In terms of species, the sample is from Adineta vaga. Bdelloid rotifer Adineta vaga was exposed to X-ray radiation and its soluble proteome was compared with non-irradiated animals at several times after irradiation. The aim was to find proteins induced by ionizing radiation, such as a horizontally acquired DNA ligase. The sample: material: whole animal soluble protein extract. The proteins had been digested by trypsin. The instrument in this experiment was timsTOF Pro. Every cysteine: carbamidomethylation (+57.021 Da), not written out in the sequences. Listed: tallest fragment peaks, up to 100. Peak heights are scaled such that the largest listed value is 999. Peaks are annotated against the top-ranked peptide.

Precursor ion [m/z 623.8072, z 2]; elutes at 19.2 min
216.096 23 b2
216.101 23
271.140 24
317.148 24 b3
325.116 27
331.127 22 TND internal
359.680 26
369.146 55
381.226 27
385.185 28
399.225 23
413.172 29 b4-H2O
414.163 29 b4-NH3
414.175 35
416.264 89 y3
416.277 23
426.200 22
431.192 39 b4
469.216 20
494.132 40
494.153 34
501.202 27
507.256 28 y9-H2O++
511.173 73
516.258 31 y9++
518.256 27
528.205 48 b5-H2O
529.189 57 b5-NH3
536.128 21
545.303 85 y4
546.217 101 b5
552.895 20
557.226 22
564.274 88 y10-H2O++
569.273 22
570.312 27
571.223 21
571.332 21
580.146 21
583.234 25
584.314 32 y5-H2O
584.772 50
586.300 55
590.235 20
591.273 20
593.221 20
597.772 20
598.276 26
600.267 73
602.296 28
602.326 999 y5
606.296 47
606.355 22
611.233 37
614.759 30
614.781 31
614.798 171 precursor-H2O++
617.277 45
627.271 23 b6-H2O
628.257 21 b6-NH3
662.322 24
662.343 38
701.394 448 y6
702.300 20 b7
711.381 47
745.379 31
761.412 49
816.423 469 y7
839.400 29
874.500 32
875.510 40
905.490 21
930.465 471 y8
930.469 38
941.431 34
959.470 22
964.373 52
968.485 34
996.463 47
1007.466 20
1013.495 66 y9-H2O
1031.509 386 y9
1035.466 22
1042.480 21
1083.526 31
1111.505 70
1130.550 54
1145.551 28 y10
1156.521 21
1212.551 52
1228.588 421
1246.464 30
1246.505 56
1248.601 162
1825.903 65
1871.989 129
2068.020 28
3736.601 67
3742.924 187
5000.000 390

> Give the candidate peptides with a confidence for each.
{"TNTNDVGEQLR": 0.99}

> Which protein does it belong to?
Digestive organ expansion factor-like protein (OKA104_LOCUS5111, A0A814JV18, Adineta steineri), residues 105 to 115 (not unique: other genes encoding it, 7).

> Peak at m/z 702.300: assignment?
At m/z 702.300: b7, corresponding to the first 7 residues (TNTNDVG), charge 1+.